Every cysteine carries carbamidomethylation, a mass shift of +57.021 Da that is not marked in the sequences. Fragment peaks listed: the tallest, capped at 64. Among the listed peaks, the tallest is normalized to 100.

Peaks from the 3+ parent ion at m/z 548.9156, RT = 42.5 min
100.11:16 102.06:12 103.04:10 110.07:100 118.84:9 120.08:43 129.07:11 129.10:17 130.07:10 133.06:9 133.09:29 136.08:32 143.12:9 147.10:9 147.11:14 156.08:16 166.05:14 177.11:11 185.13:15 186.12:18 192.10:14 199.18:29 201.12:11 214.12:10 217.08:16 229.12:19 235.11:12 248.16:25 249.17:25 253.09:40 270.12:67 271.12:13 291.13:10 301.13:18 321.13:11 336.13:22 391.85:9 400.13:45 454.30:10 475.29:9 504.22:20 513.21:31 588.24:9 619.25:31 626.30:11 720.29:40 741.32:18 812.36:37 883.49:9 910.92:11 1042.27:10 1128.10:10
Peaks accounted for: y1 +N = 133.06 | y2 +H = 270.12 | y4 +AY = 504.22 | y5 +D = 619.25 | y6 +T = 720.29 | b2 +DH = 253.09 | b3 +M(+15.99) = 400.13 | b4 +I = 513.21 | b5 +L = 626.30 | b6 +D = 741.32 | b7 +A = 812.36 | b3-CH4SO = 336.13 | int AL = 185.13 | int LD-CO = 201.12 | int TD = 217.08 | int LD = 229.12 | int AY = 235.11 | int YH = 301.13 | immonium H = 110.07 | immonium Y = 136.08
Call: DHM(+15.99)ILDALTDAYHN
P(correct): 99%
Other candidates: none
Elemental formula: C70H105N19O25S
Error: -0.0 ppm
Precursor neutral mass: 1643.725 Da
Order taken from the database: D1-H2, A11-Y12

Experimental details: Proteins were proteolysed with trypsin. Instrument: Q Exactive HF; fragmentation: HCD.